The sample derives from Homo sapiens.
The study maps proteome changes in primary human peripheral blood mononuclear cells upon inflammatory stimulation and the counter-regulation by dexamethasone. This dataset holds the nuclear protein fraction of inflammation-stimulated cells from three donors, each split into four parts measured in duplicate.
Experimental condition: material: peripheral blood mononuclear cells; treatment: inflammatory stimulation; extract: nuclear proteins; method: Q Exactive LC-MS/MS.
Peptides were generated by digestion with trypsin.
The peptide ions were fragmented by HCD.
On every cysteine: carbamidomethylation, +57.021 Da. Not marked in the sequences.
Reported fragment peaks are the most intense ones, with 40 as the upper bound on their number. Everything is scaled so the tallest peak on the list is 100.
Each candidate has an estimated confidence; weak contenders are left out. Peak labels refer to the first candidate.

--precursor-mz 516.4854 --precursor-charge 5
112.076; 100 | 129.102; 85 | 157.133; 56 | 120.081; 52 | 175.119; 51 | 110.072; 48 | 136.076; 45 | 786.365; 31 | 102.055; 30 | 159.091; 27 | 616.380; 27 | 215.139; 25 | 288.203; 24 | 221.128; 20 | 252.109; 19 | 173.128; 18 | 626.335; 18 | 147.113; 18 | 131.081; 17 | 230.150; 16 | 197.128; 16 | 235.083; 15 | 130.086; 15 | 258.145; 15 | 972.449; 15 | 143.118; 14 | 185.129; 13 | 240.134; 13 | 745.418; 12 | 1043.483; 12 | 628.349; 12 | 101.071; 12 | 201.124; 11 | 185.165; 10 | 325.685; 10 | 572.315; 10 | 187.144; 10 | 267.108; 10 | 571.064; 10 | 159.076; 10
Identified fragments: imm. E = 102.06, imm. H = 110.07, a2 = 157.13, y1 = 175.12, b2 = 185.13, y2 = 288.20, y6 = 616.38, y7 = 745.42
Interpretation: ALNHEIEELEKRKDKETGGILR
Estimated confidence: toss-up, 60%